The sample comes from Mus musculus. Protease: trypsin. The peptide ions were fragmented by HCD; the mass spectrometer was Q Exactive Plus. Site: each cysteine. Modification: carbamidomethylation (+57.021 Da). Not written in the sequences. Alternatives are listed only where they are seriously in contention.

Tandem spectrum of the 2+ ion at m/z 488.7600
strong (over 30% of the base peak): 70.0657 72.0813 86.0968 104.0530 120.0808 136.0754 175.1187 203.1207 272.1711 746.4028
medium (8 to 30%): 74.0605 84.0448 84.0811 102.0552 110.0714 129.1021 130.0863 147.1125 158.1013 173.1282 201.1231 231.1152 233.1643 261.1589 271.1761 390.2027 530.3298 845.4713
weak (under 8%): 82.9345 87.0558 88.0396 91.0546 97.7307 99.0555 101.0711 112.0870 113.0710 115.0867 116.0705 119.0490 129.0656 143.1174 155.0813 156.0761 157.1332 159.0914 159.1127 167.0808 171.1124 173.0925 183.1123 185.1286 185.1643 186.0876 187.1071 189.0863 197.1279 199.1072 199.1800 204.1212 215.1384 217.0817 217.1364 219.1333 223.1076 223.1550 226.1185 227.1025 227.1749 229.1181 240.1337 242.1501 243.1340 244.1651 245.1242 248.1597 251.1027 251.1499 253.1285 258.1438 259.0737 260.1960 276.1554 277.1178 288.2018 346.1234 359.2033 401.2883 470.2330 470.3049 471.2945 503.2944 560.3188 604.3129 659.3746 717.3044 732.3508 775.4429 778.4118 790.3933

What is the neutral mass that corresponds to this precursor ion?
(m/z − 1.00728) × 2 = 975.505 Da.

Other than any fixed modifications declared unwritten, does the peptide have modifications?
No, nothing to report.

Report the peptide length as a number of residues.
It has 8 residues.

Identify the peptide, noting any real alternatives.
MVSEELIR
Conf.: 99%
Next best: nothing close

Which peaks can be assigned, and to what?
imm V (72.0813) | imm E-18 (84.0448) | imm L/I (86.0968) | imm E (102.0552) | imm M (104.0530) | imm R-17 (112.0870) | y1 (175.1187) | a2 (203.1207) | b2 (231.1152) | y2-17 (271.1761) | y2 (288.2018) | internal-SEE (346.1234) | y3 (401.2883) | y4 (530.3298) | y5 (659.3746) | y6 (746.4028) | y7 (845.4713)

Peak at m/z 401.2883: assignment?
The peak at m/z 401.2883 is assigned to y3, which represents the last 3 residues (LIR), charge 1+.

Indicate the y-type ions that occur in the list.
y1, y2, y3, y4, y5, y6 and y7.